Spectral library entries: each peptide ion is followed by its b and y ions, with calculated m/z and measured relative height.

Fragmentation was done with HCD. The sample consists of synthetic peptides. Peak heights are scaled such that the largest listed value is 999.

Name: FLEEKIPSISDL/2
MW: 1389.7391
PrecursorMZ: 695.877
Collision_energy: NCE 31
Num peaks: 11
132.102 356 y1
247.129 632 y2
261.160 681 b2
631.330 999 y6
647.340 187 b5
760.424 646 b6
872.509 199 y8
944.509 288 b8
1001.551 281 y9
1057.593 198 b9
1130.594 417 y10

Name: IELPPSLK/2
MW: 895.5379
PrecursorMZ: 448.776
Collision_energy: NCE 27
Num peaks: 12
147.113 18 y1
243.134 924 b2
260.197 4 y2
271.171 73 y5++
327.713 47 y6++
347.229 18 y3
356.218 72 b3
444.282 119 y4
541.334 999 y5
637.356 3 b6
654.419 877 y6
783.461 326 y7

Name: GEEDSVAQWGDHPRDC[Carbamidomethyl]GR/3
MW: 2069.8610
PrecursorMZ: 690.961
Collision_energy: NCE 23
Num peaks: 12
187.071 77 b2
380.680 81 y6++
449.209 57 y7++
535.233 70 y9++
617.241 92 b6
628.273 211 y10++
692.302 284 y11++
727.821 999 y12++
777.355 307 y13++
820.871 333 y14++
878.384 251 y15++
942.906 255 y16++

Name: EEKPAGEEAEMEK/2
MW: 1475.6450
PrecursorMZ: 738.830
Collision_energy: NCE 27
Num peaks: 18
147.113 61 y1
259.092 23 b2
276.155 26 y2
387.187 26 b3
407.196 51 y3
535.735 25 b10++
545.740 89 y10++
607.276 39 y5
609.787 361 y11++
674.308 65 y12++
736.318 30 y6
922.382 80 y8
993.419 40 y9
1070.464 24 b10
1090.472 999 y10
1201.504 35 b11
1218.567 32 y11
1330.547 55 b12

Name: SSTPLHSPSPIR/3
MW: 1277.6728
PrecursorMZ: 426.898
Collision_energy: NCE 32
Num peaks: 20
175.071 201 b2
175.119 171 y1
193.132 65 y3++
276.119 6 b3
285.174 128 y5++
288.203 29 y2
328.690 23 y6++
385.256 360 y3
397.219 506 y7++
453.761 105 y8++
472.288 156 y4
502.288 381 y9++
552.812 144 y10++
569.341 999 y5
596.328 22 y11++
623.315 5 b6
656.373 865 y6
793.432 380 y7
906.516 107 y8
1003.568 27 y9

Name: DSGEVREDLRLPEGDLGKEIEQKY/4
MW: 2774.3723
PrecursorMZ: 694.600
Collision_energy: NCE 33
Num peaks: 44
182.081 333 y1
203.066 68 b2
260.088 6 b3
310.176 371 y2
340.684 8 y5++
389.130 39 b4
438.235 99 y3
469.253 66 y7++
488.199 6 b5
497.764 80 y8++
554.306 228 y9++
556.932 10 b15+++
567.277 87 y4
579.281 93 b10++
630.011 374 y16+++
635.823 44 b11++
640.330 18 y11++
644.300 16 b6
656.332 8 b18+++
668.353 23 y17+++
680.361 108 y5
684.349 21 b12++
699.347 222 b19+++
737.041 71 b20+++
748.871 78 b13++
753.378 26 y13++
763.401 10 y19+++
773.342 103 b7
777.381 168 b14++
780.056 67 b21+++
796.424 39 y20+++
809.404 113 y6
822.742 72 b22+++
834.895 999 b15++
865.440 53 b23+++
888.369 572 b8
891.437 158 b16++
919.948 402 b17++
937.499 15 y7
983.995 95 b18++
994.520 34 y8
1048.516 58 b19++
1105.058 37 b20++
1169.580 17 b21++

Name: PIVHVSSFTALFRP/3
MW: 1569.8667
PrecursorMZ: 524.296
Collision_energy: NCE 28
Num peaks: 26
116.071 306 y1
211.144 148 b2
266.666 99 y4++
317.190 207 b6++
352.708 178 y6++
360.706 198 b7++
419.240 776 y3
434.240 155 b8++
447.271 178 b4
484.764 320 b9++
520.282 128 b10++
532.324 879 y4
546.340 118 b5
603.361 999 y5
631.338 122 y11++
680.872 202 y12++
704.409 612 y6
720.404 205 b7
728.409 112 b13++
737.414 131 y13++
851.477 164 y7
867.472 319 b8
938.509 188 y8
1025.542 127 y9
1039.557 191 b10
1124.610 111 y10